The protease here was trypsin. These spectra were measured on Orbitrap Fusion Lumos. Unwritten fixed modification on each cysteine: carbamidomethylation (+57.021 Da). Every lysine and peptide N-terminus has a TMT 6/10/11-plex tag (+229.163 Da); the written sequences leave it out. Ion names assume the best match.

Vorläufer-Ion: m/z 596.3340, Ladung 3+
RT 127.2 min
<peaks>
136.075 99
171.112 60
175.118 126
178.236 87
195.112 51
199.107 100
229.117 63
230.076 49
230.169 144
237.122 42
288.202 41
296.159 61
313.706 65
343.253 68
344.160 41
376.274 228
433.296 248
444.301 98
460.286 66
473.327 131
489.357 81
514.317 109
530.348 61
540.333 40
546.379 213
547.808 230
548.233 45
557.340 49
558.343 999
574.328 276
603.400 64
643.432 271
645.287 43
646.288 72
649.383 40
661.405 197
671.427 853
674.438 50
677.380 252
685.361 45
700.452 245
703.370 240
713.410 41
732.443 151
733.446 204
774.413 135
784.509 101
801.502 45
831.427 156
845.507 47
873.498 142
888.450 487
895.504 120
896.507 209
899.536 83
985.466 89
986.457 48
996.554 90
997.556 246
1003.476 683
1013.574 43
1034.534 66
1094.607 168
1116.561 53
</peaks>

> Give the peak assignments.
558.34 is b3, 671.43 is b4, 1003.48 is y10, 888.45 is y9, 574.33 is y5, 643.43 is a4, 703.37 is y6, 831.43 is y8, 230.17 is tag ion, 774.41 is y7, 175.12 is y1, 784.51 is b5, 444.30 is b2, 996.55 is b8-17, 985.47 is y10-18, 899.54 is b6, 343.25 is b1, 460.29 is y4, 229.12 is int(LD), 530.35 is a3, 1116.56 is y11, 230.08 is int(DGG), 986.46 is y10-17, 685.36 is y6-18, 1013.57 is b8, 288.20 is y2, 540.33 is b3-18

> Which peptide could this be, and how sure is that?
LTNILDGGAENTALR
How sure: 99%

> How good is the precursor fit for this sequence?
Taking 596.3335 as the calculated m/z, the error equals +0.8 ppm.

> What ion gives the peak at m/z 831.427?
The peak at m/z 831.427 comes from y8, that is, the last 8 residues (GAENTALR), charge 1+.